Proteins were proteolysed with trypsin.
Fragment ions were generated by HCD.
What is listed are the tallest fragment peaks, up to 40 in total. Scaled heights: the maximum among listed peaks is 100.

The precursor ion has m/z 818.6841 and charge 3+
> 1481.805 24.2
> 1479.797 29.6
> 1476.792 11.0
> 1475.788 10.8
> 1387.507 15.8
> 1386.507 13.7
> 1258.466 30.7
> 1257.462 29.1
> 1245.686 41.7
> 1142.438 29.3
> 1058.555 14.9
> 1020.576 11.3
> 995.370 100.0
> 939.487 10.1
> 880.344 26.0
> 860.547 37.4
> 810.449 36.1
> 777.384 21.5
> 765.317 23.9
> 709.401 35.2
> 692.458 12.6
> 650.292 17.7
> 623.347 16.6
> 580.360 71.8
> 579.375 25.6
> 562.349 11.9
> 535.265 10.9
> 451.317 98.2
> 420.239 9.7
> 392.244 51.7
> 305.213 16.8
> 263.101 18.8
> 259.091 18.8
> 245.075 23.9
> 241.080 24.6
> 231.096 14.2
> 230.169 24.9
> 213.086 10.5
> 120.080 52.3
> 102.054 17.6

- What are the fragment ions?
  102.054 -> imm(E); 120.080 -> imm(F); 213.086 -> internal-ET-18; 231.096 -> internal-ET; 241.080 -> internal-EE-18; 245.075 -> internal-DE; 259.091 -> internal-EE; 263.101 -> internal-DF; 305.213 -> tag ion; 392.244 -> a1; 420.239 -> b1; 451.317 -> y1; 535.265 -> b2; 562.349 -> y2-18; 580.360 -> y2; 650.292 -> b3; 709.401 -> y3; 765.317 -> b4; 810.449 -> y4; 880.344 -> b5; 939.487 -> y5; 995.370 -> b6; 1142.438 -> b7; 1257.462 -> b8; 1258.466 -> b8 isotope; 1386.507 -> b9; 1387.507 -> b9 isotope

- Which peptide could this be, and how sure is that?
  (tmtpro)-DDDDDDFDEEETEEK(tmtpro), 99%

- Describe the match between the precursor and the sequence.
  The error is -2.9 ppm relative to the theoretical m/z of 818.6864.